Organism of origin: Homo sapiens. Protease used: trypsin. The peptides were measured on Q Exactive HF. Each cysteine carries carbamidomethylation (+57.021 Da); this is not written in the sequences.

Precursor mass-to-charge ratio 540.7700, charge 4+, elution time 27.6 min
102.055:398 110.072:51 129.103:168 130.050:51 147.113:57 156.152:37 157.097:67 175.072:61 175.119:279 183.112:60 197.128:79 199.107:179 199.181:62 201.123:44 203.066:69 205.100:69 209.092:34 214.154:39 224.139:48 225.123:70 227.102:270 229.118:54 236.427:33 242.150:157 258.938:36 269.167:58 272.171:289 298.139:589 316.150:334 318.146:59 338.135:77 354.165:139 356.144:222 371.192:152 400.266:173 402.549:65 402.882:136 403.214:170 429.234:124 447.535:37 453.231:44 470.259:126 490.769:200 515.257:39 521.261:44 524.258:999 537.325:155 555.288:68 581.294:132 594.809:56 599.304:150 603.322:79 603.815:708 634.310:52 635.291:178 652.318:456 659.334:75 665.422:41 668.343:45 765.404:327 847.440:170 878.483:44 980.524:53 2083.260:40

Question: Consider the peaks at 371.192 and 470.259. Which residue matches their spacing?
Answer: Between the peaks lies a gap of 99.067, matching valine (V), for which the residue mass is 99.068.

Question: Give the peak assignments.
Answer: y(1) (175.119), y(2) (272.171), y(3) (400.266), y(4) (537.325), y(4)^2+ (269.167), y(5) (665.422), y(8) (980.524), y(8)^2+ (490.769), y(9)^2+ (555.288), y(10)^2+ (603.815), y(10)^3+ (402.882), y(11)^2+ (668.343), y(13)^3+ (521.261), b(2) (242.150), b(3) (371.192), b(4) (470.259), b(5) (599.304), y(10)-H2O^2+ (594.809), y(11)-H2O^2+ (659.334), b(2)-H2O (224.139), b(2)-NH3 (225.123), b(3)-NH3 (354.165), b(4)-NH3 (453.231), b(5)-H2O (581.294), a(2) (214.154), int. PEA (298.139), int. EPE-H2O (338.135), int. EPE (356.144), imm(E) (102.055), imm(H) (110.072), y(10)^3+ 13C (403.214)

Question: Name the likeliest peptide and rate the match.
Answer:
1. QLEVEPEEPEAEN(deam)KHKPR 0.95

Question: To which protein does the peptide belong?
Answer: Lon protease homolog, mitochondrial (LONP1, P36776), residues 219 to 236.

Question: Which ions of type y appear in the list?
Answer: y1, y2, y3, y4, y5, y8, y9, y10, y11 and y13.